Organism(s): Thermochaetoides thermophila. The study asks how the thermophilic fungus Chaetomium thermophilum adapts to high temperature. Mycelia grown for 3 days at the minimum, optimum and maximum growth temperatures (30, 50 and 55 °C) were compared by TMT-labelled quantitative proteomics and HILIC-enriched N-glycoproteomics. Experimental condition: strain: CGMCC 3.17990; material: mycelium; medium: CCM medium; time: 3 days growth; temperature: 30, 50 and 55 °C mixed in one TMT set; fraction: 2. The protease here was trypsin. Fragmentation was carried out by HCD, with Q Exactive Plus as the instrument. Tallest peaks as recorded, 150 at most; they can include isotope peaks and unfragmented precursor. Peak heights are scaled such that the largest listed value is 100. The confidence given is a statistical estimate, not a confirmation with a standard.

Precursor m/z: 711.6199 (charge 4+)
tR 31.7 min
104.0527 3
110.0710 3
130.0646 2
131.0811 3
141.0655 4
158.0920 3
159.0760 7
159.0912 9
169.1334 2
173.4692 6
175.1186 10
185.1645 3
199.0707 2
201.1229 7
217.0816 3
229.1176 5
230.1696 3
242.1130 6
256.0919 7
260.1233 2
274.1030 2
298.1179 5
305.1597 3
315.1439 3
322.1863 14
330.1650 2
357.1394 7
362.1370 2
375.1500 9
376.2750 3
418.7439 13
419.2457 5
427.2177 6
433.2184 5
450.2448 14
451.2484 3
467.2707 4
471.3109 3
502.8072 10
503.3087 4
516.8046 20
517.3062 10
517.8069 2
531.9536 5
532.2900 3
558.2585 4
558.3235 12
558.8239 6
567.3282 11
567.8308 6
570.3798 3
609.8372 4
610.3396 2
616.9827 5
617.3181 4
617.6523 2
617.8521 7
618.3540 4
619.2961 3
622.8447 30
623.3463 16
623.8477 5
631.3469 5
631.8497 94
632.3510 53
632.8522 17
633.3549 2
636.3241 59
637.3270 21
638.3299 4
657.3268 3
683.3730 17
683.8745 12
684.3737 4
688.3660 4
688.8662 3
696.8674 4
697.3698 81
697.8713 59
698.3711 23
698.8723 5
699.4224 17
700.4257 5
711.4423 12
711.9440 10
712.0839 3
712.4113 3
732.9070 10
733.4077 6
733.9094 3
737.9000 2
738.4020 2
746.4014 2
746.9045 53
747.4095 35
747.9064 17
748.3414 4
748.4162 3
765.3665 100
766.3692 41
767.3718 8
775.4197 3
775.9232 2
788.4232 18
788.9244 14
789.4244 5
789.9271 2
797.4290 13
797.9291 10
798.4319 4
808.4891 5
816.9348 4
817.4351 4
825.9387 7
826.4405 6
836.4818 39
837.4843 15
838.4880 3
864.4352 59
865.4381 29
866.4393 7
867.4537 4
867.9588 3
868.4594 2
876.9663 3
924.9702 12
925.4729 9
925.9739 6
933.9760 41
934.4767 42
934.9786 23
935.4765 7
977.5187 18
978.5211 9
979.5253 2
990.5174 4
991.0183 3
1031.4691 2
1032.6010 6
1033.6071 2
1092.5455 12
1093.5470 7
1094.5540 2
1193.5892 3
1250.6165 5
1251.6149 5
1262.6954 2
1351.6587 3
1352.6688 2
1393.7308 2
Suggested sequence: [TMT6plex]-LQVEHPVTEMVTGTDLVEWQFR
Estimated confidence: very strong, 99%
Modified residues: a TMT 6/10/11-plex tag on the N-terminus; Monoisotopic mass: 2842.4527 Da; Share of listed intensity explained: 89%; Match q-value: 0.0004; Source protein: Acetyl-CoA hydrolase (CTHT_0015140, G0S1X1); Protein positions: 986-1007; Organism: Chaetomium thermophilum; Neutral mass: 2842.450 Da; Stretches of unproven order: L1-Q2
Peak annotations:
175.1186  y1
322.1863  y2
450.2448  y3
636.3241  y4
765.3665  y5
864.4352  y6
977.5187  y7
1092.5455  y8
1193.5892  y9
1250.6165  y10
1351.6587  y11
471.3109  b2
570.3798  b3
699.4224  b4
836.4818  b5
418.7439  b5++
467.2707  b6++
1032.6010  b7
516.8046  b7++
567.3282  b8++
1262.6954  b9
631.8497  b9++
1393.7308  b10
697.3698  b10++
746.9045  b11++
797.4290  b12++
825.9387  b13++
933.9760  b15++
990.5174  b16++
158.0920  y1-NH3
305.1597  y2-NH3
433.2184  y3-NH3
619.2961  y4-NH3
748.3414  y5-NH3
558.3235  b8-H2O++
622.8447  b9-H2O++
688.3660  b10-H2O++
737.9000  b11-H2O++
788.4232  b12-H2O++
816.9348  b13-H2O++
867.4537  b14-H2O++
924.9702  b15-H2O++
808.4891  a5
131.0811  internal-TG-CO
141.0655  internal-TG-H2O
159.0760  internal-TG
199.0707  internal-TD-H2O
201.1229  internal-VT
217.0816  internal-TD
229.1176  internal-VE
242.1130  internal-TGT-H2O
256.0919  internal-GTD-H2O
260.1233  internal-TGT
274.1030  internal-GTD
315.1439  internal-WQ
330.1650  internal-VTE
362.1370  internal-TEM
375.1500  internal-TGTD
427.2177  internal-PVTE
558.2585  internal-PVTEM
657.3268  internal-PVTEMV
104.0527  imm M
110.0710  imm H
159.0912  imm W
230.1696  intact tag
419.2457  b5++ 13C
451.2484  y3 13C
517.3062  b7++ 13C
517.8069  b7++ 13C2
558.8239  b8-H2O++ 13C
567.8308  b8++ 13C
623.3463  b9-H2O++ 13C
623.8477  b9-H2O++ 13C2
632.3510  b9++ 13C
632.8522  b9++ 13C2
633.3549  b9++ 13C3
637.3270  y4 13C
638.3299  y4 13C2
688.8662  b10-H2O++ 13C
697.8713  b10++ 13C
698.3711  b10++ 13C2
698.8723  b10++ 13C3
700.4257  b4 13C
738.4020  b11-H2O++ 13C
747.4095  b11++ 13C
747.9064  b11++ 13C2
766.3692  y5 13C
767.3718  y5 13C2
788.9244  b12-H2O++ 13C
789.4244  b12-H2O++ 13C2
789.9271  b12-H2O++ 13C3
797.9291  b12++ 13C
798.4319  b12++ 13C2
817.4351  b13-H2O++ 13C
826.4405  b13++ 13C
837.4843  b5 13C
838.4880  b5 13C2
865.4381  y6 13C
866.4393  y6 13C2
867.9588  b14-H2O++ 13C
868.4594  b14-H2O++ 13C2
925.4729  b15-H2O++ 13C
925.9739  b15-H2O++ 13C2
934.4767  b15++ 13C
934.9786  b15++ 13C2
935.4765  b15++ 13C3
978.5211  y7 13C
979.5253  y7 13C2
991.0183  b16++ 13C
1033.6071  b7 13C
1093.5470  y8 13C
1094.5540  y8 13C2
1251.6149  y10 13C
1352.6688  y11 13C